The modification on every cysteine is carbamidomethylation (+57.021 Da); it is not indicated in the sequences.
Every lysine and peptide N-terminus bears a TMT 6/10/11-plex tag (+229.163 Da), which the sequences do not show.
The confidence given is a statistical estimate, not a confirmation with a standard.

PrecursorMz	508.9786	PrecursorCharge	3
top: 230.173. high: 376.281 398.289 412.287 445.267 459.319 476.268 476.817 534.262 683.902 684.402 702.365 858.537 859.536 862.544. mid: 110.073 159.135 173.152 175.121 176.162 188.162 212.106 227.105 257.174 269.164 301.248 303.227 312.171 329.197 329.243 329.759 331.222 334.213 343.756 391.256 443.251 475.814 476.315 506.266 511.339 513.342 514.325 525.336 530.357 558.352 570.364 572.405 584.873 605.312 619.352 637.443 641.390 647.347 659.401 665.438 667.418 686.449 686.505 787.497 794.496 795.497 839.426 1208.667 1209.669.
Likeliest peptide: VKHPEFPGR (very strong)
Chemical formula: C65[13C]8H115N17[15N]2O16 | Explained intensity: 29% | Protein's organism: Desulfitobacterium hafniense | Order not fixed by the main ion series: P7-G8
Peak identities:
175.121  y(1)
329.197  y(3)
476.268  y(4)
605.312  y(5)
702.365  y(6)
839.426  y(7)
329.243  b(1)
686.505  b(2)
343.756  b(2)++
412.287  b(3)++
525.336  b(5)++
312.171  y(3)-NH3
301.248  a(1)
110.073  immonium H
230.173  tag ion

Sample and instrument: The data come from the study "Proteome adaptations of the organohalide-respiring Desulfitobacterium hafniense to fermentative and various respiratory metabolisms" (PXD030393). The sample was prepared from Desulfitobacterium hafniense DCB-2. Digestion protease: trypsin. Spectra were recorded on Orbitrap Fusion Lumos using HCD fragmentation.